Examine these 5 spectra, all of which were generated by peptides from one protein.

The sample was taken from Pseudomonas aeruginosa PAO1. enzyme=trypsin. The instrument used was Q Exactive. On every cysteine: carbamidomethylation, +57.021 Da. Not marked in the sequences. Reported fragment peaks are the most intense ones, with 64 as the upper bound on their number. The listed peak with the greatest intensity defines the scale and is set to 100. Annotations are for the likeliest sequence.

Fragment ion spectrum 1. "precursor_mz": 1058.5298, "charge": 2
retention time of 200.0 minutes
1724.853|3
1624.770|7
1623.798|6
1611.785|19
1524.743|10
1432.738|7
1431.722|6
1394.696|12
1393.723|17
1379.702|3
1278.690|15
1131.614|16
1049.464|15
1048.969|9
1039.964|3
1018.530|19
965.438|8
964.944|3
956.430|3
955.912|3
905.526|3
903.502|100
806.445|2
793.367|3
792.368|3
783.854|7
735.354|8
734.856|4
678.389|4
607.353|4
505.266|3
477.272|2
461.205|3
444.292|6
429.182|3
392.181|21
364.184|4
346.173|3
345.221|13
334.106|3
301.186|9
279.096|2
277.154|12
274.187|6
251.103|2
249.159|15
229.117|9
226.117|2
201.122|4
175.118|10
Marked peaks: 903.502 y8 | 392.181 b3 | 1018.530 y9 | 1611.785 y14 | 1393.723 y12 | 1131.614 y10 | 249.159 int(YL-CO) | 1278.690 y11 | 345.221 y3 | 277.154 int(YL) | 175.118 y1 | 1524.743 y13 | 229.117 b2 | 444.292 y4 | 607.353 y5 | 678.389 y6 | 201.122 a2 | 364.184 a3 | 1724.853 y15 | 505.266 b4 | 334.106 int(SMD) | 806.445 y7 | 477.272 a4 | 279.096 int(DY) | 251.103 int(DY-CO) | 226.117 int(PQ)
Candidates, best first:
1. LDYLSMDFLDPQAYVGLR (90%)

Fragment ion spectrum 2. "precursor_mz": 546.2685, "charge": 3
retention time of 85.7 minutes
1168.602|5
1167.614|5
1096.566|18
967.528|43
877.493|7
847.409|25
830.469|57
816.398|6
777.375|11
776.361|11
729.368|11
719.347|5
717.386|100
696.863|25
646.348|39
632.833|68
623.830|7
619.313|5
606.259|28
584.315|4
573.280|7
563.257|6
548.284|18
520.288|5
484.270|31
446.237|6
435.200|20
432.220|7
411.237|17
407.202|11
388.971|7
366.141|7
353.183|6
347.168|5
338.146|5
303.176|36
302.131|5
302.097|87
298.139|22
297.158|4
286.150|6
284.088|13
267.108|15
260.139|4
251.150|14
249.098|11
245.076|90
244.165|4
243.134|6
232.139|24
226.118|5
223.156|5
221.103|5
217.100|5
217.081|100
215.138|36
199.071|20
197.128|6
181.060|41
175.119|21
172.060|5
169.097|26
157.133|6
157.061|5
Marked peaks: 717.386 y6 | 217.081 a2 | 245.076 b2 | 302.097 b3 | 632.833 y11++ | 830.469 y7 | 967.528 y8 | 646.348 y5 | 215.138 int(TL) | 303.176 y2 | 484.270 y8++ | 169.097 int(AP) | 696.863 y13++ | 298.139 int(PAE) | 175.119 y1 | 435.200 int(PAEH) | 1096.566 y9 | 548.284 int(PAEHL) | 267.108 int(EH) | 251.150 int(HL) | 284.088 b3-H2O | 249.098 int(EH-H2O) | 432.220 y3 | 623.830 y11-H2O++ | 243.134 int(LE) | 197.128 int(TL-H2O) | 286.150 y2-NH3 | 1167.614 y10 | 338.146 int(AEH) | 226.118 int(GAP) | 223.156 int(HL-CO) | 619.313 int(PAEHLA) | 584.315 y10++
Candidates, best first:
1. DEGAPAEHLATLEQR (99%)

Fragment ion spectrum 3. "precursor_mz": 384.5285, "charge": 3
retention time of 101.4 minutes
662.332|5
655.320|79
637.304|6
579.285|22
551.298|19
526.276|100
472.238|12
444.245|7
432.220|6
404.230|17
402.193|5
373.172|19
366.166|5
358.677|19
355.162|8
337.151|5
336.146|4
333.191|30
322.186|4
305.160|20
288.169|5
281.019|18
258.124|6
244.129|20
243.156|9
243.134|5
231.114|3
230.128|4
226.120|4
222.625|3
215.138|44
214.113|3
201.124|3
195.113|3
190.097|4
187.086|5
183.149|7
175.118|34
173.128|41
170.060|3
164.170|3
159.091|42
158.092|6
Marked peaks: 159.091 imm W | 333.191 y2 | 244.129 b2 | 373.172 b3 | 551.298 y4 | 404.230 y3 | 472.238 b4 | 355.162 b3-H2O | 444.245 a4 | 187.086 b3++ | 366.166 b6-NH3++ | 662.332 y5-H2O | 226.120 b2-H2O
Candidates, best first:
1. KDEVEFAWK (99%)

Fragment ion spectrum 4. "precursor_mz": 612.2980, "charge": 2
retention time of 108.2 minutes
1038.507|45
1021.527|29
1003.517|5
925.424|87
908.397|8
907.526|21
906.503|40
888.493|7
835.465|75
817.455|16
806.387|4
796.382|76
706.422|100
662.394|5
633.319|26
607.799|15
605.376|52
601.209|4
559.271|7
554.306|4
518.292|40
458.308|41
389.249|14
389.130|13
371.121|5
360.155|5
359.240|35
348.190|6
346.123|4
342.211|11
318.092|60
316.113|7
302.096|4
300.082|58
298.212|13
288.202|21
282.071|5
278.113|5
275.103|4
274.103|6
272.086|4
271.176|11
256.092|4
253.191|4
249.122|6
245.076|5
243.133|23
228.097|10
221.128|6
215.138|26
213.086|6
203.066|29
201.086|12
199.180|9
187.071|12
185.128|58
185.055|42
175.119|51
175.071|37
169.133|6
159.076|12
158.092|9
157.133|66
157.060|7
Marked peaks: 706.422 y6 | 835.465 y7 | 318.092 b3 | 300.082 b3-H2O | 605.376 y5 | 175.119 y1 | 185.055 b2-H2O | 458.308 y4 | 906.503 y8 | 175.071 a2 | 359.240 y3 | 203.066 b2 | 1021.527 y9 | 288.202 y2 | 817.455 y7-H2O | 389.130 b4 | 201.086 int(AE) | 159.076 int(DA-CO) | 187.071 int(DA) | 342.211 y3-NH3 | 271.176 y2-NH3 | 158.092 y1-NH3 | 316.113 int(DAE) | 888.493 y8-H2O | 249.122 int(TF) | 348.190 int(TFV) | 221.128 int(TF-CO) | 274.103 int(SDA) | 371.121 b4-H2O | 1003.517 y9-H2O | 256.092 int(SDA-H2O) | 601.209 b6-H2O
Candidates, best first:
1. DSDAETFVALR (99%)
Likely interfering peptide: ALIEYDETLR/2 at m/z 611.82, with 185.128 b2 | 298.212 b3 | 389.249 y3 | 518.292 y4 | 633.319 y5 | 796.382 y6 | 925.424 y7 | 1038.507 y8

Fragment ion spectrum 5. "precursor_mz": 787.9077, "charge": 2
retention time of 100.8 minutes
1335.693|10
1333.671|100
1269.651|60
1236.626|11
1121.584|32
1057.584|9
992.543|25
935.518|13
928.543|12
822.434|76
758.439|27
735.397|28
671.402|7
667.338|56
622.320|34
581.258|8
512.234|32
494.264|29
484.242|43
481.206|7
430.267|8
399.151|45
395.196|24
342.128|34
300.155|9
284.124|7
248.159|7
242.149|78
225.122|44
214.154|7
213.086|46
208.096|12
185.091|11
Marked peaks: 1333.671 y12 | 242.149 b2 | 822.434 y7 | 667.338 y12++ | 213.086 int(PD) | 399.151 int(PDEG) | 225.122 b2-NH3 | 622.320 y5 | 342.128 int(PDE) | 1121.584 y10 | 512.234 int(PDEGI) | 494.264 y4 | 735.397 y6 | 758.439 y7-CH4SO | 992.543 y9 | 395.196 y3 | 935.518 y8 | 928.543 y9-CH4SO | 1236.626 y11 | 185.091 int(PD-CO) | 1057.584 y10-CH4SO | 300.155 int(EGI) | 430.267 y4-CH4SO | 671.402 y6-CH4SO | 214.154 a2 | 248.159 y2
Candidates, best first:
1. LQPDEGISLQVM[+15.9949]TK (99%)

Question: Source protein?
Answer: Glucose-6-phosphate 1-dehydrogenase (zwf, O68282).

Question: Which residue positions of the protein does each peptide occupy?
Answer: DEGAPAEHLATLEQR (50-64), LDYLSMDFLDPQAYVGLR (86-103), DSDAETFVALR (308-318), LQPDEGISLQVMTK (374-387), KDEVEFAWK (437-445).

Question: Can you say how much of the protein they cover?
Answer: Coverage by residue: 67 of 489 (14%).